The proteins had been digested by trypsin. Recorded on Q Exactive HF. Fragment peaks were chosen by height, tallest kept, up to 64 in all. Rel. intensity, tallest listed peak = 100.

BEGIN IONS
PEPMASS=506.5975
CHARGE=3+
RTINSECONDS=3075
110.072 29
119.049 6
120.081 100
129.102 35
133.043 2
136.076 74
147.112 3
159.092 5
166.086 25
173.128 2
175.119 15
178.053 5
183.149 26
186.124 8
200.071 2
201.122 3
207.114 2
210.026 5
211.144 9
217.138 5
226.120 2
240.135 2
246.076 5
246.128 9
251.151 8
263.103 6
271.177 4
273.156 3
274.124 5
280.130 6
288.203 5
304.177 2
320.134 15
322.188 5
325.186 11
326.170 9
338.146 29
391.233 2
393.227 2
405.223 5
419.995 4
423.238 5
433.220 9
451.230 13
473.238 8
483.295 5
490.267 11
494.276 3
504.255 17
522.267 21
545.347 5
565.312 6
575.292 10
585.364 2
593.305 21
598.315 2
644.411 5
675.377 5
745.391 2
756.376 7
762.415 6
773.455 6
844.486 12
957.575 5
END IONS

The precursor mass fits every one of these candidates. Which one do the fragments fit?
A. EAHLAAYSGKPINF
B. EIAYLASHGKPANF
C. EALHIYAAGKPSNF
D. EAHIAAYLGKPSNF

A, that is, EAHLAAYSGKPINF. Matching the b and y ions to the spectrum gives 11 for A, 2 for B, 4 for C and 9 for D.

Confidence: very high
Annotated peaks:
mz,ion
166.086,y1
280.130,y2
490.267,y4
675.377,y6
762.415,y7
338.146,b3
451.230,b4
226.120,b4^2
522.267,b5
593.305,b6
756.376,b7
263.103,y2-17
473.238,y4-17
745.391,y7-17
320.134,b3-18
433.220,b4-18
504.255,b5-18
575.292,b6-18
423.238,a4
494.276,a5
565.312,a6
183.149,PI-28 internal
186.124,GK internal
211.144,PI internal
251.151,HL internal
273.156,SGK internal
322.188,AHL internal
325.186,PIN internal
393.227,AHLA internal
110.072,H immonium
120.081,F immonium
136.076,Y immonium